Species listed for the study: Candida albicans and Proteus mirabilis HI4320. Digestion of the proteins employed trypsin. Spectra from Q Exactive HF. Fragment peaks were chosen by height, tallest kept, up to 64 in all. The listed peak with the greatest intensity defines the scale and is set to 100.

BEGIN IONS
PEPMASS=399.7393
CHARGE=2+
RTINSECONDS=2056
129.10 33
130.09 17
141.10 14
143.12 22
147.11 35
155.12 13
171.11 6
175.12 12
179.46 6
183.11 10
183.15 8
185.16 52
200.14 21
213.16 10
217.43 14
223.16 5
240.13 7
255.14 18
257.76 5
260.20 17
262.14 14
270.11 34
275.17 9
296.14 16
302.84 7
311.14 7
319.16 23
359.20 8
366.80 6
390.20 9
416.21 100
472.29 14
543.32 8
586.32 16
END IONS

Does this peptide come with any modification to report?
Nope.

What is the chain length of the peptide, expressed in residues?
8 residues.

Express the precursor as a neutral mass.
With 1.00728 as the proton mass, (m/z − 1.00728) × 2 = 797.464 Da.

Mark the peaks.
y(1) +K (147.11) | y(2) +D (262.14) | y(3) +G (319.16) | y(4) +P (416.21) | y(6) +GL (586.32) | b(2) +VI (213.16) | y(1)-H2O (129.10) | y(1)-NH3 (130.09) | a(2) (185.16) | int(IG-CO) (143.12) | int(IG) (171.11) | int(PGD) (270.11)

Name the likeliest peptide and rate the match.
#1 VIGLPGDK (very high, 99%)

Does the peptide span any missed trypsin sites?
There are none.

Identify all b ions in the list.
b2.

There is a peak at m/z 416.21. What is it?
m/z 416.21 is y(4): the last 4 residues (PGDK), charge 1+.

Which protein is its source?
Signal peptidase I (lepB, B4F048, Proteus mirabilis), residues 148 to 155.